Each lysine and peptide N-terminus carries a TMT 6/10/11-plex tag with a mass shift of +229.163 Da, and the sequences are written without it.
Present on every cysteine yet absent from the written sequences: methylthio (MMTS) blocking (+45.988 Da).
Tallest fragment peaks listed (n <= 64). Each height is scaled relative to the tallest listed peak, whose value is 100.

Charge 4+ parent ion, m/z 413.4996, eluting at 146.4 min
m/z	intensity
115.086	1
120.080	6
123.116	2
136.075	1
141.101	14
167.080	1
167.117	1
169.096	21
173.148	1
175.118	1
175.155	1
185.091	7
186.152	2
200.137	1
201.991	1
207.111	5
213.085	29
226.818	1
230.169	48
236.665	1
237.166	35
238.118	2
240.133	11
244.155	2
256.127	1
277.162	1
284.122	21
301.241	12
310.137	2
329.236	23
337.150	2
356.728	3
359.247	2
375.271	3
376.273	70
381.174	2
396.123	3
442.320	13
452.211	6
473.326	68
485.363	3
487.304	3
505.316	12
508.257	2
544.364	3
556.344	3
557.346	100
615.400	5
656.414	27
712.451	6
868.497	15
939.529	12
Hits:
1. VIDVPDAPAAPK (prob. 99%)
Mods: only the fixed ones | Molecular formula: C70[13C]8H129N15[15N]2O21 | Precursor error: -3.9 ppm | Cleavages seen: 10 of 11 | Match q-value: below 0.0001
Ion assignments: 141.101 = AP-CO internal, 169.096 = AP internal, 185.091 = PD-CO internal, 213.085 = PD internal, 230.169 = cleaved tag, 237.166 = y2(2+), 240.133 = APA internal, 284.122 = PDA internal, 301.241 = a1, 329.236 = b1, 356.728 = y5(2+), 359.247 = y1-NH3, 376.273 = y1, 381.174 = PDAP internal, 442.320 = b2, 452.211 = PDAPA internal, 473.326 = y2, 544.364 = y3, 557.346 = b3, 615.400 = y4, 656.414 = b4, 712.451 = y5, 868.497 = b6, 939.529 = b7

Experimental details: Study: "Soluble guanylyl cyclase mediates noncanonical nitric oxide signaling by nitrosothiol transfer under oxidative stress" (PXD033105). The study's record names Mus musculus and Rattus norvegicus. Proteolytic enzyme: trypsin. Acquisition instrument: Q Exactive HF.